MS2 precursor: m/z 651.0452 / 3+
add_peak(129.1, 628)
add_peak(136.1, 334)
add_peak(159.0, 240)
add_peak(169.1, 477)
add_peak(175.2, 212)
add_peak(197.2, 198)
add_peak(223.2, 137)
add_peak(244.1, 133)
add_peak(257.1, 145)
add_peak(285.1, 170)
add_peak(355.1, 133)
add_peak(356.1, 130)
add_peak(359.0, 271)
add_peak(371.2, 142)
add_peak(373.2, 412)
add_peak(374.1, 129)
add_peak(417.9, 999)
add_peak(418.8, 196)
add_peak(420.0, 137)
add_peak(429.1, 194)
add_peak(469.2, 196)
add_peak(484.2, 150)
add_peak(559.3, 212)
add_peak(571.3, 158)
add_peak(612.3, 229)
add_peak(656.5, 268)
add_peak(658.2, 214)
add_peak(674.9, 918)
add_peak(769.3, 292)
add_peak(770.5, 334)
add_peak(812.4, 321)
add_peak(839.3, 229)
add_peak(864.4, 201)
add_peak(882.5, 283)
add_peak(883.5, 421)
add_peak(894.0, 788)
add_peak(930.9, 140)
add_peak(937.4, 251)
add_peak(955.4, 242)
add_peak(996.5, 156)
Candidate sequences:
- KVDVEVVSVLASLGATVHK - strong, 90%
Modified residues: none; Monoisotopic mass: 1950.1150 Da; Share of listed intensity explained: 35%; Backbone bonds with an ion: 8 of 18
Peak identities: y1-H2O 129.1 | b8 2+ 429.1 | b9-H2O 2+ 469.2 | y4 484.2 | b5 571.3 | y6 612.3 | b7 769.3 | y8 812.4 | b8-NH3 839.3 | y9 883.5 | b18-H2O 2+ 894.0 | b9 955.4 | y10 996.5

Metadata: Organism(s): Xenopus laevis. enzyme=trypsin. Data were collected with HCD fragmentation on Orbitrap Fusion. Fragments were measured at unit resolution, so match them within 0.5 m/z.